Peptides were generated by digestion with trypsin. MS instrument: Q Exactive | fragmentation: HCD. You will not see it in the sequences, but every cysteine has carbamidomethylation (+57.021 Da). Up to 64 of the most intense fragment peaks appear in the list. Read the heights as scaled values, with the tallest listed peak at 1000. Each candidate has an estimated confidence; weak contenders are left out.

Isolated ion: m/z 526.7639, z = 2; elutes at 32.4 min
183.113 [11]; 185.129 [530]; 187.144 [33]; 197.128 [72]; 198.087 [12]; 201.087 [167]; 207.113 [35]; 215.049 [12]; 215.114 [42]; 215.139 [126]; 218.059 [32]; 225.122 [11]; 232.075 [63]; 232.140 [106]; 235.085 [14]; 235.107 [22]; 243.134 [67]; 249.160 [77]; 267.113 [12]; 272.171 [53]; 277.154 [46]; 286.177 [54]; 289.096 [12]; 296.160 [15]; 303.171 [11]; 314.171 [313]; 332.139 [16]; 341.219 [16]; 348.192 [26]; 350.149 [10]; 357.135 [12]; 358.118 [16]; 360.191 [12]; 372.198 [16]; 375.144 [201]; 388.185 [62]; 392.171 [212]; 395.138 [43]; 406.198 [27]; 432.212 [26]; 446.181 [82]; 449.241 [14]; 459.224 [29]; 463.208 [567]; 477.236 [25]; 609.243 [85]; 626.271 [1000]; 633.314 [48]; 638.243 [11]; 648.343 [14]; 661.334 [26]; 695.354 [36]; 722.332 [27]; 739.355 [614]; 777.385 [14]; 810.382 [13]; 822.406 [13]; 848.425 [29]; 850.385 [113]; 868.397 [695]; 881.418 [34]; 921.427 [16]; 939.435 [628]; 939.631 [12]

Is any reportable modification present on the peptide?
No reportable modification.

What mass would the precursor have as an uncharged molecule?
Mass (neutral) 1051.513 Da, computed as (m/z − 1.00728) × 2.

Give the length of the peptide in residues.
It has 9 residues.

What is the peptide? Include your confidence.
* IAELYACGR [99%]

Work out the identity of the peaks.
626.271: y5+ | 868.397: y7+ | 939.435: y8+ | 739.355: y6+ | 463.208: y4+ | 185.129: b2+ | 314.171: b3+ | 392.171: y3+ | 375.144: y3-NH3+ | 201.087: internal AE | 215.139: internal EL-CO | 850.385: y7-H2O+ | 232.140: y2+ | 609.243: y5-NH3+ | 446.181: y4-NH3+ | 249.160: internal LY-CO | 243.134: internal EL | 232.075: internal AC | 388.185: internal ELY-H2O | 286.177: a3+ | 277.154: internal LY | 395.138: internal YAC | 215.114: y2-NH3+ | 207.113: internal YA-CO | 218.059: internal CG | 722.332: y6-NH3+ | 406.198: internal ELY | 348.192: internal LYA | 477.236: internal AELY | 235.107: internal YA | 921.427: y8-H2O+ | 296.160: b3-H2O+ | 289.096: internal ACG | 225.122: internal EL-H2O

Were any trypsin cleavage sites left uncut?
Missed sites: 0.

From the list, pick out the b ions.
b2 and b3.

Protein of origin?
Flagellar attachment zone protein 1 conserved domain-containing protein (LMXM_26_1960, E9AYH6), residues 487 to 495.